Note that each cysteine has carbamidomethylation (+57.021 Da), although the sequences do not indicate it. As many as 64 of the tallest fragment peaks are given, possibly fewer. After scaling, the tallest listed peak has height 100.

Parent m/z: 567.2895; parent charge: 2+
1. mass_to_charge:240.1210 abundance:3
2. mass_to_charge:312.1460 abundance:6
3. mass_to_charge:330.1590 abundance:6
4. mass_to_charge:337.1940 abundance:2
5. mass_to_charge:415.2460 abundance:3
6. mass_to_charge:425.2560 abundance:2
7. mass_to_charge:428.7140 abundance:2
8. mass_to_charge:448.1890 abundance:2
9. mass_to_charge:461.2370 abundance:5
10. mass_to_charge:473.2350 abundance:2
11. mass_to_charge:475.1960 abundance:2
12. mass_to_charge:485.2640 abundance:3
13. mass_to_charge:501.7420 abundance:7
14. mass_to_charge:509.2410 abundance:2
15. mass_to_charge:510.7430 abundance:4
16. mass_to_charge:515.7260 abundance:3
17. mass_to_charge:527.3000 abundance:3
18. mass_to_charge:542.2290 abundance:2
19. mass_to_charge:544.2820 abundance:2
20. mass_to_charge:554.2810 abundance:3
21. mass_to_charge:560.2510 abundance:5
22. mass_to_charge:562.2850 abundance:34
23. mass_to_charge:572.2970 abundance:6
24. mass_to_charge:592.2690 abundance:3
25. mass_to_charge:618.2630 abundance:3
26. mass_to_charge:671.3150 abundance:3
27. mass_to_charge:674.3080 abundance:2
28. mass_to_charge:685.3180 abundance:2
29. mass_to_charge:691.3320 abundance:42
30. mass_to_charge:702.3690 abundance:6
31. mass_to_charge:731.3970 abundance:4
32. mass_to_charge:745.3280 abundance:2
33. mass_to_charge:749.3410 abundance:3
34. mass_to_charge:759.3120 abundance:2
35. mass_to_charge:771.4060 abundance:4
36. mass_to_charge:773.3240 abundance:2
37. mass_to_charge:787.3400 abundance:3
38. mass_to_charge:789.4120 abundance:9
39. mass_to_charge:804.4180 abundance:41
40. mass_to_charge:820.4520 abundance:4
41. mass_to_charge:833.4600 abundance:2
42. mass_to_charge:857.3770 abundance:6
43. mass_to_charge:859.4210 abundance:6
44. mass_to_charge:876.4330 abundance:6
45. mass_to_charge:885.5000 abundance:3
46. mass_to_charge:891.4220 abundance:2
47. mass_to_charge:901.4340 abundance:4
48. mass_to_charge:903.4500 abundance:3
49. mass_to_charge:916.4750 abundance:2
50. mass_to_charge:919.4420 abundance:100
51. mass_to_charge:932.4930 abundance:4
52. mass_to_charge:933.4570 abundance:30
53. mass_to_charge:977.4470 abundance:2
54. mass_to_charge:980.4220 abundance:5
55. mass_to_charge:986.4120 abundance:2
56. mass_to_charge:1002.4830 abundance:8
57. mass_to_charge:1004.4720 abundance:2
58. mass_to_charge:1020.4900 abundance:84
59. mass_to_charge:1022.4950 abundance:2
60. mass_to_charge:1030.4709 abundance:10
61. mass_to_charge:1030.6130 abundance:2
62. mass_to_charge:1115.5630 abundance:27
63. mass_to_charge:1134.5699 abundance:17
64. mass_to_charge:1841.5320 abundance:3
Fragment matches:
- y4, 461.24
- y9-H2O^2, 501.74
- y9^2, 510.74
- y5-H2O, 544.28
- b5-H2O, 554.28
- y5, 562.29
- b5, 572.30
- y6-NH3, 674.31
- y6, 691.33
- y7, 804.42
- b8, 859.42
- y8-H2O, 901.43
- y8, 919.44
- y9-H2O, 1002.48
- y9, 1020.49
Best match: LTDLETGEQK [secure]
Mods: none | Formula: C47H80N12O20 | Theoretical neutral mass: 1132.5612 Da | Explained intensity: 61% | Backbone bonds with an ion: 7 of 9 | Precursor neutral mass: 1132.564 Da

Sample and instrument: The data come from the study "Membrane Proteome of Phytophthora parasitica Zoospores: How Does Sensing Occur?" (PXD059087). Sample: Phytophthora nicotianae. Conditions of this sample: material: zoospore flagella membrane fraction; time: zoospore stage; medium: V8 liquid medium, then 2% water agar for 7 days, zoospores released in water; extract: membrane-enriched (Mem-PER), SDS-PAGE gel band in-gel tryptic digest. Enzyme: trypsin. These spectra were measured on timsTOF Pro.